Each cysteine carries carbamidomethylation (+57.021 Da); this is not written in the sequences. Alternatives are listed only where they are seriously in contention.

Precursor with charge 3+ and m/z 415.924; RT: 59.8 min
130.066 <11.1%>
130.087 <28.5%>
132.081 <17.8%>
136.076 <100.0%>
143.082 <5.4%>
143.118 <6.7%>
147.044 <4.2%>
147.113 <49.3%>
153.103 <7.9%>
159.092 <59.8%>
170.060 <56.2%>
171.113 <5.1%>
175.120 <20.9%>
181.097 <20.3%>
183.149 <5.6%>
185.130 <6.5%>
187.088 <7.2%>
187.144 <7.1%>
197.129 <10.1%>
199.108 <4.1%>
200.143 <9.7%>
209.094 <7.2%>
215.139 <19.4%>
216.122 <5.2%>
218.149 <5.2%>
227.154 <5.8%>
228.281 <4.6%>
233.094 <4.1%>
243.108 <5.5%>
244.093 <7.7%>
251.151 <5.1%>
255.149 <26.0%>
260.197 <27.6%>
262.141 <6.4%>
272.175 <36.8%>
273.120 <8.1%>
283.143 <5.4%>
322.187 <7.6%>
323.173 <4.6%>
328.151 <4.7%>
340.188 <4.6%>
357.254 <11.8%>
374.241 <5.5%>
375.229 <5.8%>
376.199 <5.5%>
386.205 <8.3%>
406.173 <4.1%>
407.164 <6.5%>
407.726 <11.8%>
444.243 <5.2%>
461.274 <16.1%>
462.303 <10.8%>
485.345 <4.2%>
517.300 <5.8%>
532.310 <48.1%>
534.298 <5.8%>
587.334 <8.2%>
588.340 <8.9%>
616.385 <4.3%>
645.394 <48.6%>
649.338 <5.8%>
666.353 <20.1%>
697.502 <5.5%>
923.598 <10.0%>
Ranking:
  AAT[Dehydrated]PPEIVKPLK: 85%
Mods: dehydration on T3
Formula: C59H100N14O15
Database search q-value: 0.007
Measured neutral mass: 1244.750 Da
Assignments: y1 147.113 | y2 260.197 | y3 357.254 | y4 485.345 | y6 697.502 | y8 923.598 | y8^2+ 462.303 | b2 143.082 | b4 323.173 | y1-NH3 130.087

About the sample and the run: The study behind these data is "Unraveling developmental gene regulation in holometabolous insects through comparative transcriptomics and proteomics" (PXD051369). The sample analysed here came from Bombyx mori. Sample conditions: material: whole animal; time: egg, freshly laid (white); stage: egg. The proteins underwent trypsin digestion. The mass spectrometer used was Orbitrap Exploris 480, with HCD as the fragmentation method.